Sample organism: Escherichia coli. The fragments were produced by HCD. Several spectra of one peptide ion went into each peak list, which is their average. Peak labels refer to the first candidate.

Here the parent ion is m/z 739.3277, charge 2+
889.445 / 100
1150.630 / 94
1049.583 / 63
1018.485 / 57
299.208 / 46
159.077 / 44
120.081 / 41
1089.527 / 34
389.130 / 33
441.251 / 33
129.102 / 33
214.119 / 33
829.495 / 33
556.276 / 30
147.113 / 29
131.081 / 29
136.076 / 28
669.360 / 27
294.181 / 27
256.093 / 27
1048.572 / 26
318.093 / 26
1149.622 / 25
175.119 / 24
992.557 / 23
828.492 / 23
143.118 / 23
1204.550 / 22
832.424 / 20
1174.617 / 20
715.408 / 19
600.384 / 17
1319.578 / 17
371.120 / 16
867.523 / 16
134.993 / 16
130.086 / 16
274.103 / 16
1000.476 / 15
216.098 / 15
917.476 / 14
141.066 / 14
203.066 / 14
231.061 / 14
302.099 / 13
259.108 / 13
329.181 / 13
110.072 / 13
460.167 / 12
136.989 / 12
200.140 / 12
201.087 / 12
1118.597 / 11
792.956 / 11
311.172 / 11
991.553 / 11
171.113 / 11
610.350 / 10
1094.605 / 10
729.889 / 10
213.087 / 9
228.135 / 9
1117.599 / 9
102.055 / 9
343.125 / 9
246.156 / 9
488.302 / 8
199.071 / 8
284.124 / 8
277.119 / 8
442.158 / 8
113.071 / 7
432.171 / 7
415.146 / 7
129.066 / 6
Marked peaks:
102.055 → E immonium
120.081 → F immonium
129.102 → y1-18
130.086 → y1-17
131.081 → a2
136.076 → Y immonium
141.066 → b2-18
147.113 → y1
159.077 → b2
201.087 → internal-AE
203.066 → internal-SD
231.061 → internal-DD
256.093 → b3-18
274.103 → b3
294.181 → y2
302.099 → internal-DDA
318.093 → internal-SDD
371.120 → b4-18
389.130 → b4
432.171 → a5
441.251 → y3
442.158 → b5-18
460.167 → b5
556.276 → y4
669.360 → y5
832.424 → y6
889.445 → y7
1000.476 → y8-18
1018.485 → y8
1089.527 → y9
1204.550 → y10
1319.578 → y11
Best candidate: ASDDAEGYLDFFK
How sure: almost certain
PTMs: none | Formula: C67H92N14O24